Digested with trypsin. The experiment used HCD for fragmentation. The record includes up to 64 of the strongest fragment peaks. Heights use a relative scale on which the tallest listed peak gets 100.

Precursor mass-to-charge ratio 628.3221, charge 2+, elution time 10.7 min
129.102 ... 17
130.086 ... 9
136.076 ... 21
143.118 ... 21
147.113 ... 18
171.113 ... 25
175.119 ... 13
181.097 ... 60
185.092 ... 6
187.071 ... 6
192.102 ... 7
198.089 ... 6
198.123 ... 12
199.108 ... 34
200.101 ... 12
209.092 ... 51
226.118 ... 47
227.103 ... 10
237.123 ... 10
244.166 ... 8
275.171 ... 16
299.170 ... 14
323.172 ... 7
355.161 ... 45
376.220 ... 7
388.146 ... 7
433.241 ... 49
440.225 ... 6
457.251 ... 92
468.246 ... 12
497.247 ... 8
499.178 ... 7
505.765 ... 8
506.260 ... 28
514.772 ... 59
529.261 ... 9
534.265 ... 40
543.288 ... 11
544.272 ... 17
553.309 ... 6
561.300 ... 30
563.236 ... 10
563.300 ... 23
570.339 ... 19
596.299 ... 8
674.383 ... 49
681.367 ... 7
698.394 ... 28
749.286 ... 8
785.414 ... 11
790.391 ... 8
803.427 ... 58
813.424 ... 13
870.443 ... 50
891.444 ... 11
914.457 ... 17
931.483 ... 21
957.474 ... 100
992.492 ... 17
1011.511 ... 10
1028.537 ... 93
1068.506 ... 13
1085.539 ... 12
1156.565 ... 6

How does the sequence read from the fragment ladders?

The 2+ precursor at m/z 628.3221 corresponds to a neutral mass of 1254.630 Da.

For the y series, read from the C-terminus and start from water plus a proton (19.018):
y1 175.119: +156.101 = R
y(n) 457.251: +282.132 = a stretch that the mass alone does not identify
y(n) 570.339: +113.088 = L/I
y(n) 698.394: +128.055 = Q
y(n) 813.424: +115.030 = D
y(n) 870.443: +57.019 = G
y(n) 957.474: +87.031 = S
y(n) 1085.539: +128.065 = Q
y(n) 1156.565: +71.026 = A
Last y ion to MH+: 99.07 = V

In the b series, reading runs from the N-terminus and begins at a proton (1.007):
b2 171.113: +170.106 = a gap consistent with A + V, or G + L/I
b3 299.170: +128.057 = Q

These steps get as far as VAQSGDQL[282.132]R, leaving the gaps open. Read L as L or I.

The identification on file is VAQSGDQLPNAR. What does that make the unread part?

The gap of 282.132 is PNA, calculated 282.133.
The peptide's calculated mass is 1254.632 Da.

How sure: 99%
Peak annotations: 175.12 = y(1), 457.25 = y(4), 570.34 = y(5), 698.39 = y(6), 813.42 = y(7), 870.44 = y(8), 957.47 = y(9), 1085.54 = y(10), 1156.57 = y(11), 171.11 = b(2), 299.17 = b(3), 440.23 = y(4)-NH3, 553.31 = y(5)-NH3, 681.37 = y(6)-NH3, 1068.51 = y(10)-NH3, 534.27 = y(10)-H2O²⁺, 143.12 = a(2), 388.15 = internal QSGD